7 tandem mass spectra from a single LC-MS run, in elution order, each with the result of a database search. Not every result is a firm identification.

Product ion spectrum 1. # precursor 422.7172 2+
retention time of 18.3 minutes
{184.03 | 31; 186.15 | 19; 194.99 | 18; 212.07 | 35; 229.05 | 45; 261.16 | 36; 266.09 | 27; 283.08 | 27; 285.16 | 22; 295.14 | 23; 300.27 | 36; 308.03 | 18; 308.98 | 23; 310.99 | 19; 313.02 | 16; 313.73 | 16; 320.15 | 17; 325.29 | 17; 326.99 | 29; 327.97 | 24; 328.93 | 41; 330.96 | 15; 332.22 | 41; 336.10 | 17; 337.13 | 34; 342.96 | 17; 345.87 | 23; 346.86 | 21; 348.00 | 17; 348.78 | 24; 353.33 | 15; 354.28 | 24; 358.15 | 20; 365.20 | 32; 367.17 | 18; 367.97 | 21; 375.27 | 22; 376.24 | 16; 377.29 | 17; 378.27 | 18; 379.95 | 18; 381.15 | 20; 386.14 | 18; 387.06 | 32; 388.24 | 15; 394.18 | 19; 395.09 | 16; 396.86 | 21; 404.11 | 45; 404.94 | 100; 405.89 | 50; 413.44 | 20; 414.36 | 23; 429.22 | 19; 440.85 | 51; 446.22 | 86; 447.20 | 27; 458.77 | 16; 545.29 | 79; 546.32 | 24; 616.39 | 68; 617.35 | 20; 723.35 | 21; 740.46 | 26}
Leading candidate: NNAVNANK (confidence 85%); another sequence or form (confidence 15%)
Peaks accounted for:
{184.03 | 31 ?; 186.15 | 19 ?; 194.99 | 18 ?; 212.07 | 35 b2-NH3; 229.05 | 45 b2; 261.16 | 36 y2; 266.09 | 27 ?; 283.08 | 27 b3-NH3; 285.16 | 22 ?; 295.14 | 23 ?; 300.27 | 36 b3; 308.03 | 18 ?; 308.98 | 23 ?; 310.99 | 19 ?; 313.02 | 16 ?; 313.73 | 16 ?; 320.15 | 17 ?; 325.29 | 17 ?; 326.99 | 29 ?; 327.97 | 24 ?; 328.93 | 41 ?; 330.96 | 15 ?; 332.22 | 41 y3; 336.10 | 17 ?; 337.13 | 34 ?; 342.96 | 17 ?; 345.87 | 23 ?; 346.86 | 21 ?; 348.00 | 17 ?; 348.78 | 24 ?; 353.33 | 15 ?; 354.28 | 24 ?; 358.15 | 20 ?; 365.20 | 32 ?; 367.17 | 18 ?; 367.97 | 21 ?; 375.27 | 22 ?; 376.24 | 16 ?; 377.29 | 17 ?; 378.27 | 18 ?; 379.95 | 18 ?; 381.15 | 20 b4-H2O; 386.14 | 18 ?; 387.06 | 32 ?; 388.24 | 15 ?; 394.18 | 19 ?; 395.09 | 16 ?; 396.86 | 21 ?; 404.11 | 45 ?; 404.94 | 100 ?; 405.89 | 50 ?; 413.44 | 20 ?; 414.36 | 23 ?; 429.22 | 19 y4-NH3; 440.85 | 51 ?; 446.22 | 86 y4; 447.20 | 27 y4 M+1; 458.77 | 16 ?; 545.29 | 79 y5; 546.32 | 24 y5 M+1; 616.39 | 68 y6; 617.35 | 20 y6 M+1; 723.35 | 21 ?; 740.46 | 26 ?}

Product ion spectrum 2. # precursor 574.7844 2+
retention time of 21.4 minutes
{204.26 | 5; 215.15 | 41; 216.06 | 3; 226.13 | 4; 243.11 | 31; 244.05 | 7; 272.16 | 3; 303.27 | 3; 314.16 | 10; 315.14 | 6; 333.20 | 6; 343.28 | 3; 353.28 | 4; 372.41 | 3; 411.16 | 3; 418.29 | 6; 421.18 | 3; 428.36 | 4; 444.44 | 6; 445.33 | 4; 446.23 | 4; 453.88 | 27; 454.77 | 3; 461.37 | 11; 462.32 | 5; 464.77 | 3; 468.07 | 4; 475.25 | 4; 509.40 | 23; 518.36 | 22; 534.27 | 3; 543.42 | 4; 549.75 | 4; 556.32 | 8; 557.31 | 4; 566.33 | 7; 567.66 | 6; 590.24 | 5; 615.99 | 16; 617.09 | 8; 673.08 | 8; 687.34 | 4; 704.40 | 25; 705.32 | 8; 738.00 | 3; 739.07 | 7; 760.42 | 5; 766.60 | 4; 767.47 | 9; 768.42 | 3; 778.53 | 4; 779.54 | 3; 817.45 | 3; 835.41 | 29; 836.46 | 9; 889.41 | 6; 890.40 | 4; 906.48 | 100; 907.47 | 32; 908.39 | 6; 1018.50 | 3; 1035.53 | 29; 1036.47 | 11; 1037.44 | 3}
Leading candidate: IEAMNEKGEK (confidence 99%)
Peaks accounted for:
{204.26 | 5 ?; 215.15 | 41 a2; 216.06 | 3 ?; 226.13 | 4 ?; 243.11 | 31 b2; 244.05 | 7 ?; 272.16 | 3 ?; 303.27 | 3 ?; 314.16 | 10 b3; 315.14 | 6 ?; 333.20 | 6 y3; 343.28 | 3 ?; 353.28 | 4 ?; 372.41 | 3 ?; 411.16 | 3 ?; 418.29 | 6 ?; 421.18 | 3 ?; 428.36 | 4 ?; 444.44 | 6 ?; 445.33 | 4 ?; 446.23 | 4 ?; 453.88 | 27 y8++; 454.77 | 3 ?; 461.37 | 11 y4; 462.32 | 5 ?; 464.77 | 3 ?; 468.07 | 4 ?; 475.25 | 4 ?; 509.40 | 23 y9-H2O++; 518.36 | 22 y9++; 534.27 | 3 ?; 543.42 | 4 ?; 549.75 | 4 ?; 556.32 | 8 ?; 557.31 | 4 ?; 566.33 | 7 ?; 567.66 | 6 ?; 590.24 | 5 ?; 615.99 | 16 ?; 617.09 | 8 ?; 673.08 | 8 ?; 687.34 | 4 y6-NH3; 704.40 | 25 y6; 705.32 | 8 y6 M+1; 738.00 | 3 ?; 739.07 | 7 ?; 760.42 | 5 ?; 766.60 | 4 ?; 767.47 | 9 ?; 768.42 | 3 ?; 778.53 | 4 ?; 779.54 | 3 ?; 817.45 | 3 y7-H2O; 835.41 | 29 y7; 836.46 | 9 y7 M+1; 889.41 | 6 y8-NH3; 890.40 | 4 y8-NH3 M+1; 906.48 | 100 y8; 907.47 | 32 y8 M+1; 908.39 | 6 ?; 1018.50 | 3 y9-NH3; 1035.53 | 29 y9; 1036.47 | 11 y9 M+1; 1037.44 | 3 ?}

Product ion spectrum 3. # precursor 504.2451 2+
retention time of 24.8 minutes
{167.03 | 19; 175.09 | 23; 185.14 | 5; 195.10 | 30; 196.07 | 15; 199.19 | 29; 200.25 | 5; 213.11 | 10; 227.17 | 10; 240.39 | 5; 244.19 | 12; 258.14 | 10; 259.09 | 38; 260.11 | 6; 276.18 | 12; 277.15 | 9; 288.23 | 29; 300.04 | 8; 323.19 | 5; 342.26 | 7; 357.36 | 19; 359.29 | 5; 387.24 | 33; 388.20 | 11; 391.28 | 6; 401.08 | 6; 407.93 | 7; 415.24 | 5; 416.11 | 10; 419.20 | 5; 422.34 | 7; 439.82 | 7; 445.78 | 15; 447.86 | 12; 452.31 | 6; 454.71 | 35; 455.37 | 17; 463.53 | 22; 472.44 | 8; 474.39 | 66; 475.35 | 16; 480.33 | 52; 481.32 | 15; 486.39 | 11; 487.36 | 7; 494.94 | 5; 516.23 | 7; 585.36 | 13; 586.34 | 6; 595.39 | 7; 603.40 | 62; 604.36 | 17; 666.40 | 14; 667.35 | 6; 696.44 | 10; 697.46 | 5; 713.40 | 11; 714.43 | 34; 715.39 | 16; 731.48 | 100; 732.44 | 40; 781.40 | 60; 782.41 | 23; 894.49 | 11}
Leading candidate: no peptide assigned

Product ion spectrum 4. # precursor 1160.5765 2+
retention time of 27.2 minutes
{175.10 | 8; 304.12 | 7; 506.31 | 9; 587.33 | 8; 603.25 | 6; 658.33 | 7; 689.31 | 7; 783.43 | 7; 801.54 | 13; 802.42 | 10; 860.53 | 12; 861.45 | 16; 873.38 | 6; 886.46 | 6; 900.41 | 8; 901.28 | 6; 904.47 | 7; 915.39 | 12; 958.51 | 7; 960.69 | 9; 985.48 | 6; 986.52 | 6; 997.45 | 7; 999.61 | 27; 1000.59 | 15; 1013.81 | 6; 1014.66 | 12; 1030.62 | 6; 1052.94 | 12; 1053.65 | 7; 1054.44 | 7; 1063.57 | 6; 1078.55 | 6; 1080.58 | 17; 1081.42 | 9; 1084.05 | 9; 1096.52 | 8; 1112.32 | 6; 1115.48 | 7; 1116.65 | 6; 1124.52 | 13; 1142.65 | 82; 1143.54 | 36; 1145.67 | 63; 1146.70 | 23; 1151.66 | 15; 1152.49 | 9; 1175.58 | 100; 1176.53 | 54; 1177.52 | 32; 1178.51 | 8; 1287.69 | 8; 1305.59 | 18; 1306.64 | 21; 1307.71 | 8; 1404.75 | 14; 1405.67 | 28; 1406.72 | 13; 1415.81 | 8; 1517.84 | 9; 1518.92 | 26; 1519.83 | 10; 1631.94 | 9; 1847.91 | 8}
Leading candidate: no reliable match

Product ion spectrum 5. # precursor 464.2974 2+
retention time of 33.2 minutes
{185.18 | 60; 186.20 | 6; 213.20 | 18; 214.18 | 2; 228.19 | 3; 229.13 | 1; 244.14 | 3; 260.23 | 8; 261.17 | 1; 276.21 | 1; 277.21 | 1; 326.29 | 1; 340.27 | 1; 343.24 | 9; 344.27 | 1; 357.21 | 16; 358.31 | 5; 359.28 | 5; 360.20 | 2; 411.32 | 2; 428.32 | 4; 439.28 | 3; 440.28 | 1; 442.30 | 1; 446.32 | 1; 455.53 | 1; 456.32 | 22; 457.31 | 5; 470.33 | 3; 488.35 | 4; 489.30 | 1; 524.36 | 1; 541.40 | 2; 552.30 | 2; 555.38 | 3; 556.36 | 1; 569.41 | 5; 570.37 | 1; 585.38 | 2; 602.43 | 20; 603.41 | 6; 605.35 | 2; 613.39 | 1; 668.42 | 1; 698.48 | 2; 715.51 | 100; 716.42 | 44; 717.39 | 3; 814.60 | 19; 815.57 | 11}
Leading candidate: LVINEVIK (confidence 95%)
Peaks accounted for:
{185.18 | 60 a2; 186.20 | 6 ?; 213.20 | 18 b2; 214.18 | 2 ?; 228.19 | 3 ?; 229.13 | 1 ?; 244.14 | 3 ?; 260.23 | 8 y2; 261.17 | 1 ?; 276.21 | 1 ?; 277.21 | 1 ?; 326.29 | 1 ?; 340.27 | 1 ?; 343.24 | 9 ?; 344.27 | 1 ?; 357.21 | 16 ?; 358.31 | 5 ?; 359.28 | 5 y3; 360.20 | 2 y3 M+1; 411.32 | 2 ?; 428.32 | 4 ?; 439.28 | 3 ?; 440.28 | 1 ?; 442.30 | 1 ?; 446.32 | 1 ?; 455.53 | 1 ?; 456.32 | 22 ?; 457.31 | 5 ?; 470.33 | 3 y4-H2O; 488.35 | 4 y4; 489.30 | 1 y4 M+1; 524.36 | 1 ?; 541.40 | 2 a5; 552.30 | 2 ?; 555.38 | 3 ?; 556.36 | 1 ?; 569.41 | 5 b5; 570.37 | 1 b5 M+1; 585.38 | 2 ?; 602.43 | 20 y5; 603.41 | 6 y5 M+1; 605.35 | 2 ?; 613.39 | 1 ?; 668.42 | 1 ?; 698.48 | 2 ?; 715.51 | 100 y6; 716.42 | 44 y6 M+1; 717.39 | 3 ?; 814.60 | 19 y7; 815.57 | 11 y7 M+1}

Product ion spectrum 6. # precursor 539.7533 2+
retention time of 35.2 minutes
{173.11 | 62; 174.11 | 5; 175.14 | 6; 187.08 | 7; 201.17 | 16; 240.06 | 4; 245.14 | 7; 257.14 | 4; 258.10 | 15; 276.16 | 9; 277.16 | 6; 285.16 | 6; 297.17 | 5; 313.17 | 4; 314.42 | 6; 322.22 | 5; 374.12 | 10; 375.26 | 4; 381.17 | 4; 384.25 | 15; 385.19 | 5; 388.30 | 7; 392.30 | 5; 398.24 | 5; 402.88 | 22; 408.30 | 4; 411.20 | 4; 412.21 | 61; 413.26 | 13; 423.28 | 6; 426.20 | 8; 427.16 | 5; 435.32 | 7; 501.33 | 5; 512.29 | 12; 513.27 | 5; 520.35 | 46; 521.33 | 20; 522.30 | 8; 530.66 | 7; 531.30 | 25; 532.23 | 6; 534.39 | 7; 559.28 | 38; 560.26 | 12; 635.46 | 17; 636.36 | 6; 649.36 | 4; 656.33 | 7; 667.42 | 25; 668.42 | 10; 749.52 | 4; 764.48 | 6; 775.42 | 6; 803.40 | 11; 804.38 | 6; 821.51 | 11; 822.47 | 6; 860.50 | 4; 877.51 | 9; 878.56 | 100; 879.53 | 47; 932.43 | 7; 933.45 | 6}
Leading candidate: (pyro)-QYHFPFEK (confidence 95%)
Peaks accounted for:
{173.11 | 62 ?; 174.11 | 5 ?; 175.14 | 6 ?; 187.08 | 7 ?; 201.17 | 16 ?; 240.06 | 4 ?; 245.14 | 7 ?; 257.14 | 4 b2-H2O; 258.10 | 15 b2-NH3; 276.16 | 9 y2; 277.16 | 6 ?; 285.16 | 6 ?; 297.17 | 5 ?; 313.17 | 4 ?; 314.42 | 6 ?; 322.22 | 5 ?; 374.12 | 10 ?; 375.26 | 4 ?; 381.17 | 4 ?; 384.25 | 15 a3; 385.19 | 5 ?; 388.30 | 7 ?; 392.30 | 5 ?; 398.24 | 5 ?; 402.88 | 22 y6++; 408.30 | 4 ?; 411.20 | 4 ?; 412.21 | 61 b3; 413.26 | 13 b3 M+1; 423.28 | 6 y3; 426.20 | 8 ?; 427.16 | 5 ?; 435.32 | 7 ?; 501.33 | 5 ?; 512.29 | 12 ?; 513.27 | 5 ?; 520.35 | 46 y4; 521.33 | 20 y4 M+1; 522.30 | 8 ?; 530.66 | 7 ?; 531.30 | 25 ?; 532.23 | 6 ?; 534.39 | 7 ?; 559.28 | 38 b4; 560.26 | 12 b4 M+1; 635.46 | 17 ?; 636.36 | 6 ?; 649.36 | 4 y5-H2O; 656.33 | 7 b5; 667.42 | 25 y5; 668.42 | 10 y5 M+1; 749.52 | 4 ?; 764.48 | 6 ?; 775.42 | 6 a6; 803.40 | 11 b6; 804.38 | 6 ?; 821.51 | 11 ?; 822.47 | 6 ?; 860.50 | 4 ?; 877.51 | 9 ?; 878.56 | 100 ?; 879.53 | 47 ?; 932.43 | 7 b7; 933.45 | 6 b7 M+1}

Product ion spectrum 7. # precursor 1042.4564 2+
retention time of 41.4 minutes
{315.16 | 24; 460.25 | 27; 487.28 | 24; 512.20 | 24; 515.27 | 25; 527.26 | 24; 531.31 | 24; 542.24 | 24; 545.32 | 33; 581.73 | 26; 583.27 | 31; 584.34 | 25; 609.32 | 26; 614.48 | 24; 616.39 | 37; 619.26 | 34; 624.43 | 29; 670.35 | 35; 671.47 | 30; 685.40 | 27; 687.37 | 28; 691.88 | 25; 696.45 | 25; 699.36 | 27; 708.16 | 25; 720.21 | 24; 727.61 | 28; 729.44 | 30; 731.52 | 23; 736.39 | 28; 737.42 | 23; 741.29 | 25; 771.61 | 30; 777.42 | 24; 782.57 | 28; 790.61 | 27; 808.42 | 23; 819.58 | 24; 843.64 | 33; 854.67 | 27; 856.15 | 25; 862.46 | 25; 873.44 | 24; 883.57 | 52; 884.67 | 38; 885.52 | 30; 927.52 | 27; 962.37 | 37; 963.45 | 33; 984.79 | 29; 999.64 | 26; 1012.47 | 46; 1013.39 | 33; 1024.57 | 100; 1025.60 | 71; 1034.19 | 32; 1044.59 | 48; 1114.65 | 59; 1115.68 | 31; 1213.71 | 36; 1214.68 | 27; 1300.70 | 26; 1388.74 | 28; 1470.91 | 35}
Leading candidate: unidentified

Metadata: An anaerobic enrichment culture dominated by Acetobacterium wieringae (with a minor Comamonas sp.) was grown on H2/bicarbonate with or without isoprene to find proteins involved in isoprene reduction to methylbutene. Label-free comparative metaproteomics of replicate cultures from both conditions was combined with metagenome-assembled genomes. Pooled cell aggregates bead-beaten, 30 kDa filter washed, FASP with DTT/iodoacetamide and trypsin; nanoLC C18 30 min gradient, Orbitrap Fusion Lumos positive ESI data-dependent acquisition, label-free. Experimental condition: organism: enrichment culture (Acetobacterium wieringae and Comamonas sp.); material: cells; medium: H2/bicarbonate minimal medium; treatment: no isoprene; time: 10 days. The protease used was trypsin. Fragmentation: HCD; instrument: Orbitrap Fusion Lumos. Expect fragment mass errors of up to 0.5 m/z.